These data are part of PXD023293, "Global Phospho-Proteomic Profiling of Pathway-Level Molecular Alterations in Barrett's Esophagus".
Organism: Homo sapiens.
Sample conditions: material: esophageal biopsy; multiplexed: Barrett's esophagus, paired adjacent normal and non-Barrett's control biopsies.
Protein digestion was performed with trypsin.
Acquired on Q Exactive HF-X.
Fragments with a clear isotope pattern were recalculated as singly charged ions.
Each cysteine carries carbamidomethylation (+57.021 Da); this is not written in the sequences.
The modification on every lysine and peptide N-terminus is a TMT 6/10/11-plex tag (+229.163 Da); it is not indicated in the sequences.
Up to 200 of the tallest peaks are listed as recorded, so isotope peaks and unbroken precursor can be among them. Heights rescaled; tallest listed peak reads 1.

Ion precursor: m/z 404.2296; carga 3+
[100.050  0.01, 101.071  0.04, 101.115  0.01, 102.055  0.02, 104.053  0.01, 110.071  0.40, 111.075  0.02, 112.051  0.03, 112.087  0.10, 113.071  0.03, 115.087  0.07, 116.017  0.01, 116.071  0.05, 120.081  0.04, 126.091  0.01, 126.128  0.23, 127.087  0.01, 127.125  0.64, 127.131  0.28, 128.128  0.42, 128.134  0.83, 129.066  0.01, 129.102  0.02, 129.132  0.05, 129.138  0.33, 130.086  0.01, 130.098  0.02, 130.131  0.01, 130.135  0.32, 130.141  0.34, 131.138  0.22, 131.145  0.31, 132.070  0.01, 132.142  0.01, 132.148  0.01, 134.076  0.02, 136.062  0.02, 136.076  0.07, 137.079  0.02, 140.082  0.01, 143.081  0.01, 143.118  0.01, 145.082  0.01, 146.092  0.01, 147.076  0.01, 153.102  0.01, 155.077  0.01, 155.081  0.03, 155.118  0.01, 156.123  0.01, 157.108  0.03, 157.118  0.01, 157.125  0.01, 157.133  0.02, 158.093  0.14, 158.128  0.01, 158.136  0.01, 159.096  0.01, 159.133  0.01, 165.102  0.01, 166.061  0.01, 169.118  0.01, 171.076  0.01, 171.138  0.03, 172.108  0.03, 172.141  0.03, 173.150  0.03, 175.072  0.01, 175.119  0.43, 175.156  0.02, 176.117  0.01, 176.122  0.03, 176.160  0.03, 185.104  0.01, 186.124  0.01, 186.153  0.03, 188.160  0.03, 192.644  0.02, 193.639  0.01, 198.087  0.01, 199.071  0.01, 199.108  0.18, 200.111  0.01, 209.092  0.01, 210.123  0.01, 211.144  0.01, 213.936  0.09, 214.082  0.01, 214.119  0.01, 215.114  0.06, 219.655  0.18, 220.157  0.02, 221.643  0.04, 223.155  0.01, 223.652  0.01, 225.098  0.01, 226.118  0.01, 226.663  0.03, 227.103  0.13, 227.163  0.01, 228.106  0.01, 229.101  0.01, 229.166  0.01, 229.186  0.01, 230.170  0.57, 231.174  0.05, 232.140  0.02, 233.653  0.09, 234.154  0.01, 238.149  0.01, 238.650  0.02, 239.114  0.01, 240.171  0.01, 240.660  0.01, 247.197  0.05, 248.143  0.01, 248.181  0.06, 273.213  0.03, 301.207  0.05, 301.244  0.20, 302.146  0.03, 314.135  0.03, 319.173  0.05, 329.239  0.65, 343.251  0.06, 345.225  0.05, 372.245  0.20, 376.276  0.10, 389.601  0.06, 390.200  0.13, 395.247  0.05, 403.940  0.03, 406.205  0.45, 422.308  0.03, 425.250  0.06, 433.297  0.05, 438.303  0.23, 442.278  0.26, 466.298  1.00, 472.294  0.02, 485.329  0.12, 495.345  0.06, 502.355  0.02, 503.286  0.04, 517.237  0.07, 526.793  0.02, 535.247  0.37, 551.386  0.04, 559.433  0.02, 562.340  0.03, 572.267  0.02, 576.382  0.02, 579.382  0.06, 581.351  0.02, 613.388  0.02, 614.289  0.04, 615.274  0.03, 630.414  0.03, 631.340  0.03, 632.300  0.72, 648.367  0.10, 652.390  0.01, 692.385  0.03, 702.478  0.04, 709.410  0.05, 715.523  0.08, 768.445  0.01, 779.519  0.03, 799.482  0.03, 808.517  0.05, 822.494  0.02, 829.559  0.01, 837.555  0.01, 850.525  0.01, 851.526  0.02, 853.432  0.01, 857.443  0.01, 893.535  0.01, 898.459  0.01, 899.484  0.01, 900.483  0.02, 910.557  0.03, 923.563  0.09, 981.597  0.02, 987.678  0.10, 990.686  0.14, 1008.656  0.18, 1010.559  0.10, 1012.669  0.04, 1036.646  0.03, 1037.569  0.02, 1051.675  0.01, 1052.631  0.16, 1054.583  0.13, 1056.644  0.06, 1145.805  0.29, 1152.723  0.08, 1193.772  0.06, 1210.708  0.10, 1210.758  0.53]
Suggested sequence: VHIPESSGR
Match probability: 0.99
Runners-up: -
Theoretical neutral mass: 1209.6669 Da; Mass error: +0.1 ppm; Share of listed intensity explained: 63%; Backbone bonds with an ion: 8 of 8; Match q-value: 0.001; Source protein: Nuclear factor of activated T-cells, cytoplasmic 2 (NFATC2, Q13469); Residues: 548-556; Neutral mass: 1209.667 Da; Residues whose order the peaks leave open: none
Peak assignments:
- 102.055: immonium E
- 110.071: immonium H
- 111.075: immonium H isotope
- 112.087: immonium R-NH3
- 126.128: reporter ion
- 127.125: reporter ion
- 127.131: reporter ion
- 128.128: reporter ion
- 128.134: reporter ion
- 129.132: reporter ion
- 129.138: reporter ion
- 130.131: reporter ion
- 130.135: reporter ion
- 130.141: reporter ion
- 131.138: reporter ion
- 131.145: reporter ion
- 132.142: reporter ion isotope
- 132.148: reporter ion isotope
- 147.076: internal SS-CO
- 157.108: y1-H2O
- 158.093: y1-NH3
- 159.096: y1-NH3 isotope
- 175.072: internal SS
- 175.119: y1
- 176.122: y1 isotope
- 199.108: internal PE-CO
- 200.111: internal PE-CO isotope
- 209.092: internal PE-H2O
- 211.144: internal IP
- 215.114: y2-NH3
- 227.103: internal PE
- 228.106: internal PE isotope
- 230.170: cleaved tag
- 231.174: cleaved tag isotope
- 232.140: y2
- 233.653: b2^2+
- 234.154: b2^2+ isotope
- 301.244: a1
- 302.146: y3-NH3
- 314.135: internal PES
- 319.173: y3
- 329.239: b1
- 406.205: y4
- 438.303: a2
- 466.298: b2
- 517.237: y5-H2O
- 535.247: y5
- 551.386: a3
- 579.382: b3
- 614.289: y6-H2O
- 615.274: y6-NH3
- 632.300: y6